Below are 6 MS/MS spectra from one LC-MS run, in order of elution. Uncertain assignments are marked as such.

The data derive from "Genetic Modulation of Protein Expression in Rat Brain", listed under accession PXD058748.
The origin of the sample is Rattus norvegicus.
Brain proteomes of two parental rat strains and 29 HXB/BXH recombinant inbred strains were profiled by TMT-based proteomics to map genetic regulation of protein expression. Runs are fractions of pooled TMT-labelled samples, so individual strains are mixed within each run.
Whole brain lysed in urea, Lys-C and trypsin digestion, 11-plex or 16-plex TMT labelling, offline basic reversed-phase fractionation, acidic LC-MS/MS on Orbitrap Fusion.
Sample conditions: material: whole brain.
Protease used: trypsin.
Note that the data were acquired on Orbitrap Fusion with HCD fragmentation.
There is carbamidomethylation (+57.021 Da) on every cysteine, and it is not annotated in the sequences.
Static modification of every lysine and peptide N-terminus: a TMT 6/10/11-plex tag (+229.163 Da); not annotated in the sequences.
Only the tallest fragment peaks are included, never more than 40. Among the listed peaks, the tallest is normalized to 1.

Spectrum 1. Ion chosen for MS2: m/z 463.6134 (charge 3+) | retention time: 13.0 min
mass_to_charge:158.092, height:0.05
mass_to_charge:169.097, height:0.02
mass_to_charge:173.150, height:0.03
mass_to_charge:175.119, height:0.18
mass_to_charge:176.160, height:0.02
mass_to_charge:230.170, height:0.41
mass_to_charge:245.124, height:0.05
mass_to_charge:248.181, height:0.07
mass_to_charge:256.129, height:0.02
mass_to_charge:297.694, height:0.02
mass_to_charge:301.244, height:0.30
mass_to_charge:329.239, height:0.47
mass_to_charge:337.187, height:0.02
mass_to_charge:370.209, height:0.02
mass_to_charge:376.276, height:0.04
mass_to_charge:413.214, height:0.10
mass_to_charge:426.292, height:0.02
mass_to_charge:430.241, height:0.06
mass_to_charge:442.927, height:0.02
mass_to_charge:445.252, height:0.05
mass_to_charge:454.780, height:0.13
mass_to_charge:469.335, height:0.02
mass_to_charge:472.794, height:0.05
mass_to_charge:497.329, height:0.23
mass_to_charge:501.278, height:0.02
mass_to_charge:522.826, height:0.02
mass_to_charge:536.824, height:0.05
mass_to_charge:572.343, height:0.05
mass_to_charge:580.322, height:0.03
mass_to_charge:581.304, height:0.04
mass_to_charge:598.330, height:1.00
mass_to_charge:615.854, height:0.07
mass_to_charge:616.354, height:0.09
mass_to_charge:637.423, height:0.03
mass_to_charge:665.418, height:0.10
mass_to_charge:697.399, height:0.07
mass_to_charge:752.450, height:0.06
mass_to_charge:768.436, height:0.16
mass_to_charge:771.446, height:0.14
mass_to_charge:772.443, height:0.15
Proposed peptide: IKEDGAAAR - moderate, 70%
Measured neutral mass: 1387.818 Da
Matched peaks:
ion	m/z
y1-NH3	158.09
y1	175.12
tag ion	230.17
y5	445.25
b4^2+	472.79
b6^2+	536.82
b7^2+	572.34

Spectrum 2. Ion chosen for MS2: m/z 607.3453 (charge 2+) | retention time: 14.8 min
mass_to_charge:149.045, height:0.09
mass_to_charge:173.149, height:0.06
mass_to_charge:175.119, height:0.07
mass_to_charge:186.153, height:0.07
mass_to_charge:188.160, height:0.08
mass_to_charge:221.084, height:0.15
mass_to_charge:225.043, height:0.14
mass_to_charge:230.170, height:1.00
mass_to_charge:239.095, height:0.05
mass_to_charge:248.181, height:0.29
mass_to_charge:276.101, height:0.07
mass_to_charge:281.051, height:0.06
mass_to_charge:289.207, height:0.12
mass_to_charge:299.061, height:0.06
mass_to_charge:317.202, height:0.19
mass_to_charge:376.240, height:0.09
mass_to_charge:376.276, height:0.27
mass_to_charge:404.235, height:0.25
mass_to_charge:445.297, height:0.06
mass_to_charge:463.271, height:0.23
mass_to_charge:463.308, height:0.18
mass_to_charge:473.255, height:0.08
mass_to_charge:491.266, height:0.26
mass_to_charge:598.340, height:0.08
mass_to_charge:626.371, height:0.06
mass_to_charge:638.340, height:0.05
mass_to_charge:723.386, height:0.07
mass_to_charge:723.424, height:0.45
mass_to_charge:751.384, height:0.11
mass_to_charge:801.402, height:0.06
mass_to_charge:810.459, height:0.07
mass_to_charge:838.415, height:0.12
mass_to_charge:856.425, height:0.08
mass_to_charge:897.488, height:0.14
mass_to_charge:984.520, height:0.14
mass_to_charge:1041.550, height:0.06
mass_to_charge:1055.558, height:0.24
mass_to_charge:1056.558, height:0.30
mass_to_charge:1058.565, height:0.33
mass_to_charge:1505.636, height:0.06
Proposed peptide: SSSPYSK - high, 90%
Intensity explained: 61%; Measured neutral mass: 1212.676 Da
Matched peaks:
ion	m/z
tag ion	230.17
a1	289.21
b1	317.20
a2	376.24
y1	376.28
b2	404.24
y2-H2O	445.30
a3	463.27
y2	463.31
b3-H2O	473.26
b3	491.27
precursor-H2O^2+	598.34
y3	626.37
a5	723.39
y4	723.42
b5	751.38
y5	810.46
b6	838.42
y6	897.49

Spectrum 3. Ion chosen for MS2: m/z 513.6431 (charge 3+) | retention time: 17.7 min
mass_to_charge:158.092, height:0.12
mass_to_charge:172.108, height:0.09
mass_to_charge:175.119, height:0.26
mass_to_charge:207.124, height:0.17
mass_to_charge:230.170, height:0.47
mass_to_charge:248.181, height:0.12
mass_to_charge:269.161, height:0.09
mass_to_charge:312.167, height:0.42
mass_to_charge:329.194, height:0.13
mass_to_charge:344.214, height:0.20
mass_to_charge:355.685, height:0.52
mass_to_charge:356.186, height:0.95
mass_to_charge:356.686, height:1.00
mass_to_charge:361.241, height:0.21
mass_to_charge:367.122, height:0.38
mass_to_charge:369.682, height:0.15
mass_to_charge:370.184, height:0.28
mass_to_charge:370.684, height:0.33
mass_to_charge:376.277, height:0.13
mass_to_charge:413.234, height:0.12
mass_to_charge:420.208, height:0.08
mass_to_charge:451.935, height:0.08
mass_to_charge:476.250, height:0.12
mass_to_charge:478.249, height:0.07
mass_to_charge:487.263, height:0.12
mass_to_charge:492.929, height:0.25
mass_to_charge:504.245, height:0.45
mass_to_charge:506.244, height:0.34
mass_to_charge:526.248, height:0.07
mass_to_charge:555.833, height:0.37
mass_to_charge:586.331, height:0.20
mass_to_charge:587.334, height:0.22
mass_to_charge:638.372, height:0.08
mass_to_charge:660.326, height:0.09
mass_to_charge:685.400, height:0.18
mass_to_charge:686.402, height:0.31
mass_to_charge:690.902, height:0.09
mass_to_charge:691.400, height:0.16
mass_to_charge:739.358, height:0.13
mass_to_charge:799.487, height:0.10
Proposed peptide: no reliable match
Measured neutral mass: 1537.907 Da

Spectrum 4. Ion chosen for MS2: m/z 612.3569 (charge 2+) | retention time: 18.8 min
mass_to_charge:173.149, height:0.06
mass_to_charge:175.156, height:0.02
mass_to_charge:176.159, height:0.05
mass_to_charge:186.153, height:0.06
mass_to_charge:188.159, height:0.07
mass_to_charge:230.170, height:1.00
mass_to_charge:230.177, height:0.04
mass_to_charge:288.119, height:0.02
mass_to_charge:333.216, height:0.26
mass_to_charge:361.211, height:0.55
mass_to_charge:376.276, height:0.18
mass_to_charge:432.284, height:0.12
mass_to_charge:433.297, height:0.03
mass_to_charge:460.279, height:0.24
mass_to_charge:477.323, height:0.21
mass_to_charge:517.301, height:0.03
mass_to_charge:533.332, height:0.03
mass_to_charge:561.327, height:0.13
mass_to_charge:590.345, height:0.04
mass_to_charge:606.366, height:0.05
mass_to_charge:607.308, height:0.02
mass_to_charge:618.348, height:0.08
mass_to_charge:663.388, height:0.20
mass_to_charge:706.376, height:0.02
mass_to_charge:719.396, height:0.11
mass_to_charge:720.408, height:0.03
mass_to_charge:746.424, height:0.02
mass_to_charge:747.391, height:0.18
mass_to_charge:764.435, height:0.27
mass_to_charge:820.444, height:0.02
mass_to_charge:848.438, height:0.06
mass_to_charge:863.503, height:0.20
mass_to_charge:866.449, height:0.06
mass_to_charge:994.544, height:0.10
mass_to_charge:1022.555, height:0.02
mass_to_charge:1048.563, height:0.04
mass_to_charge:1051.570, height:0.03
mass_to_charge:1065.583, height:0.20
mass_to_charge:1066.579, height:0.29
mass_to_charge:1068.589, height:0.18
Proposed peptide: MVESATK - very low, 35%
Measured neutral mass: 1222.699 Da
Matched peaks:
ion	m/z
tag ion	230.17
internal-ESA	288.12
a1	333.22
b1	361.21
y1	376.28
a2	432.28
b2	460.28
y2	477.32
a3	561.33
a5	719.40
y5-H2O	746.42
b5	747.39
y5	764.44
a6	820.44
b6	848.44
y6	863.50

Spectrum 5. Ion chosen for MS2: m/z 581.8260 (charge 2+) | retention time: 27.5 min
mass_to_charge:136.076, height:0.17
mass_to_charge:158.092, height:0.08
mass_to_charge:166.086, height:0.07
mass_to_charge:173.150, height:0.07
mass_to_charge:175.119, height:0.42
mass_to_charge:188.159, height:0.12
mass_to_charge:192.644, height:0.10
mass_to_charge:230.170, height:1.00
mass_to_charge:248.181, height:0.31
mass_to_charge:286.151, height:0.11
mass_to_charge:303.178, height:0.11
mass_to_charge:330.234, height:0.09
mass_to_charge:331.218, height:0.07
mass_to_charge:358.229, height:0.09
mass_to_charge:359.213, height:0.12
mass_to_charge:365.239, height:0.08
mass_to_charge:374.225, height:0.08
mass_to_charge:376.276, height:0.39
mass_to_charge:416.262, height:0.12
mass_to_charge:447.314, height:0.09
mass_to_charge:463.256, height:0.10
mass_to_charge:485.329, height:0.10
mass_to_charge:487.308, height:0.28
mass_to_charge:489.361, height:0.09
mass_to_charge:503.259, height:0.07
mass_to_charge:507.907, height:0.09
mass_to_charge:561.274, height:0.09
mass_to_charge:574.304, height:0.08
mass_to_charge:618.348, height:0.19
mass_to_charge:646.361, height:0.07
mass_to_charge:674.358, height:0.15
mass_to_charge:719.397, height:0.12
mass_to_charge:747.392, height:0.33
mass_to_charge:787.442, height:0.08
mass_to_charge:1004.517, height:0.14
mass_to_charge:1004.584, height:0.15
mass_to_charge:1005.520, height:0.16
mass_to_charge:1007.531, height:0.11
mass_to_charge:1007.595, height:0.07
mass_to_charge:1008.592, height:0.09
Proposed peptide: GSLMELQR - high, 95%
Intensity explained: 46%; Measured neutral mass: 1161.637 Da
Matched peaks:
ion	m/z
y1-NH3	158.09
y1	175.12
tag ion	230.17
y2-NH3	286.15
y2	303.18
b2	374.23
y3	416.26
b3	487.31
b4	618.35
a5	719.40
b5	747.39

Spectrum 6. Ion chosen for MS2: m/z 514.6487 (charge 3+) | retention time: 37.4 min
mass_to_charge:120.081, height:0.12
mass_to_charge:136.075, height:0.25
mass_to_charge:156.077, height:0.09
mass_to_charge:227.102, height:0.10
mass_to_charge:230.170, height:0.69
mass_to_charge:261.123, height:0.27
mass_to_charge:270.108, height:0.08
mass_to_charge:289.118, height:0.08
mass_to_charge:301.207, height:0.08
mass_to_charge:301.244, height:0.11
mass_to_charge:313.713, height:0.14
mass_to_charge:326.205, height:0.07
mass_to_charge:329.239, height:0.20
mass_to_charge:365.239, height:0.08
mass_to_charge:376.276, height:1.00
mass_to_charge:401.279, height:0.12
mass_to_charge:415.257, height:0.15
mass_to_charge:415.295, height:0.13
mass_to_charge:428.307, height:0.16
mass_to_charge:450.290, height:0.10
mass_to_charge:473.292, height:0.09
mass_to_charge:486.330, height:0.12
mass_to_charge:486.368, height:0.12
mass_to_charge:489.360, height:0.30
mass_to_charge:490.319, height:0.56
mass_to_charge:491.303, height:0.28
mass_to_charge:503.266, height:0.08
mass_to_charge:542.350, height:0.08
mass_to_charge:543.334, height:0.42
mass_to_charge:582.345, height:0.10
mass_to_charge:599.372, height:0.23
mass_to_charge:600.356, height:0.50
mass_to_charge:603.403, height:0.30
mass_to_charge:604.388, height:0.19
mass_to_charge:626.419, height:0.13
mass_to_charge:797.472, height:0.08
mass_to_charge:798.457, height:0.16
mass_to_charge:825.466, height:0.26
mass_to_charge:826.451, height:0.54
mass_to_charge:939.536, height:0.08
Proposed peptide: ALELEPGNIK - moderate, 65%
Measured neutral mass: 1540.924 Da
Matched peaks:
ion	m/z
tag ion	230.17
b1	301.21
y1	376.28
y2	489.36
y7-H2O^2+	491.30
b3	543.33
y3	603.40
b7	939.54